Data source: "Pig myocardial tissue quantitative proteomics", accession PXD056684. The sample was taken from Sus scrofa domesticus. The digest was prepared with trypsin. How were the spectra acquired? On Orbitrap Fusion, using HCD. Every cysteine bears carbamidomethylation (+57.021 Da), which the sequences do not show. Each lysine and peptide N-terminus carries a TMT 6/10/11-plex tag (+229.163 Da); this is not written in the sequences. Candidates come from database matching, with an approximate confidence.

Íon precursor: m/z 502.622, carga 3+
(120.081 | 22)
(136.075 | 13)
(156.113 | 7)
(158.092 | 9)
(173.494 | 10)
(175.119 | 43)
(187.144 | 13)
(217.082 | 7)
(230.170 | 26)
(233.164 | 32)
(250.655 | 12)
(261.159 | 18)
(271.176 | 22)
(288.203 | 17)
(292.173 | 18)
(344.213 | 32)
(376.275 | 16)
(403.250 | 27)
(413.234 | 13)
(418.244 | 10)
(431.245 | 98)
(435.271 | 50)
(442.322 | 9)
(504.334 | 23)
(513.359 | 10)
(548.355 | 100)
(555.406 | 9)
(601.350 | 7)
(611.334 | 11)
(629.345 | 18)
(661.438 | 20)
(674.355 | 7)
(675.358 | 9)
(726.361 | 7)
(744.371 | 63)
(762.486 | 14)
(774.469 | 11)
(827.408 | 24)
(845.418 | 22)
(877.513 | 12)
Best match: NSPTDTILFIR (0.99)
Modifications: only the fixed ones
Elemental formula: C65[13C]4H113N16[15N]O20
Theoretical neutral mass: 1504.8452 Da
Explained intensity: 82%
Backbone bonds with an ion: 9 of 10
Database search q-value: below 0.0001
Marked peaks:
- 175.119: y1+
- 288.203: y2+
- 435.271: y3+
- 548.355: y4+
- 661.438: y5+
- 762.486: y6+
- 877.513: y7+
- 344.213: b1+
- 431.245: b2+
- 629.345: b4+
- 744.371: b5+
- 845.418: b6+
- 158.092: y1-NH3+
- 271.176: y2-NH3+
- 418.244: y3-NH3+
- 413.234: b2-H2O+
- 611.334: b4-H2O+
- 726.361: b5-H2O+
- 827.408: b6-H2O+
- 403.250: a2+
- 601.350: a4+
- 217.082: internal TD
- 233.164: internal LF-CO
- 261.159: internal LF
- 120.081: imm. F
- 230.170: cleaved tag